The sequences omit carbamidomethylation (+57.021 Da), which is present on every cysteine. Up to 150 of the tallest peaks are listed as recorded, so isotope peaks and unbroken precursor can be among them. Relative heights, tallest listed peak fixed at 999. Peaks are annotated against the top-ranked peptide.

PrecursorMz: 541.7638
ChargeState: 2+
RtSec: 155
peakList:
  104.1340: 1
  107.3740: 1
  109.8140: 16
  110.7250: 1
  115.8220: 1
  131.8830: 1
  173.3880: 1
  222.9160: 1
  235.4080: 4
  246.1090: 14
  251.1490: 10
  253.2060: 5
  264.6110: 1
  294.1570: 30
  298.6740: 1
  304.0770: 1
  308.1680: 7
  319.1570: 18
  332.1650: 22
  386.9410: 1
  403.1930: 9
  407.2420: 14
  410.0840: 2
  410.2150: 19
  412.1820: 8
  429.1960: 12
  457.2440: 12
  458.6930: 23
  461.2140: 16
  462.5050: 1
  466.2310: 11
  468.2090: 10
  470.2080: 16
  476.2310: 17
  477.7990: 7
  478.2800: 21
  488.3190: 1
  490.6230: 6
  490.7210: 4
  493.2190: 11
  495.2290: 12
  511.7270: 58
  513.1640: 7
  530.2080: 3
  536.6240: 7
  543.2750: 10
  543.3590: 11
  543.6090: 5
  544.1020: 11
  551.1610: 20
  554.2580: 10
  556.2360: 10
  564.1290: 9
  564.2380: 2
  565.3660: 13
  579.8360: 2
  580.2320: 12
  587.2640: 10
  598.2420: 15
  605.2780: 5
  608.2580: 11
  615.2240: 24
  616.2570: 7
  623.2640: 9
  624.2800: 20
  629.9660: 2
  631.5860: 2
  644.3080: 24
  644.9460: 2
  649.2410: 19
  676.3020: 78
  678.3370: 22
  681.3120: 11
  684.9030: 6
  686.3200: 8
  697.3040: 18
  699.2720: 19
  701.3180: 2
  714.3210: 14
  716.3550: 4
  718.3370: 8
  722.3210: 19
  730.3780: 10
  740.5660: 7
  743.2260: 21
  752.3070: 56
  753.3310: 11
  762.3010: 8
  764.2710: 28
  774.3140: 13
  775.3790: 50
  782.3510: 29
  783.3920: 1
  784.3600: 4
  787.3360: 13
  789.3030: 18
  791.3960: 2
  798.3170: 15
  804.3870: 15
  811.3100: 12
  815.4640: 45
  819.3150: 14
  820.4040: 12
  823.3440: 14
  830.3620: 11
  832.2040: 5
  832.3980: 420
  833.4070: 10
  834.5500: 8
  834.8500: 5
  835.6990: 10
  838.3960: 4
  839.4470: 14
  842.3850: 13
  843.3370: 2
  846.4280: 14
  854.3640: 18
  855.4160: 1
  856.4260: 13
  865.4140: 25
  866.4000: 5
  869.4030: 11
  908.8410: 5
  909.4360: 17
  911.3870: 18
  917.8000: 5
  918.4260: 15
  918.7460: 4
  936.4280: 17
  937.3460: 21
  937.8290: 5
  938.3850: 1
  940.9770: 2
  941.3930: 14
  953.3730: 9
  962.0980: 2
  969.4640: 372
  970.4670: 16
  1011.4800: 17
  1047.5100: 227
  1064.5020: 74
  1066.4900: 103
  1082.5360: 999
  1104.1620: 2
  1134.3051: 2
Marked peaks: y4 (476.2310) | y5 +E (605.2780) | y6 +A (676.3020) | y7 +V (775.3790) | y8 +G (832.3980) | y9 +H (969.4640) | b2 +LH (251.1490) | b3 +G (308.1680) | b4 +V (407.2420) | b5 +A (478.2800) | b8 +EEE (865.4140) | b9 +A (936.4280) | y5-H2O (587.2640) | b7-H2O (718.3370) | b9-H2O (918.4260) | p (1082.5360) | HGV internal (294.1570) | VAEE internal (429.1960) | y8 13C (833.4070) | y9 13C (970.4670)
Suggested sequence: LHGVAEEEAK, 90%
Calculated mass: 1081.5404 Da; Precursor error: -25.2 ppm; Share of listed intensity explained: 55%; Source protein: Fatty acid synthase subunit alpha (PDIGIT_LOCUS13350, A0A9W4UQV6); Species: Periconia digitata; Residues the ladder does not order: none

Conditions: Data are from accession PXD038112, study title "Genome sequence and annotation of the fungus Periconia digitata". The sample was sourced from Periconia digitata. The sample: strain: Y3 (CNCM I-4278); material: mycelium. Protein digestion was performed with trypsin. Mass spectrometer: timsTOF Pro.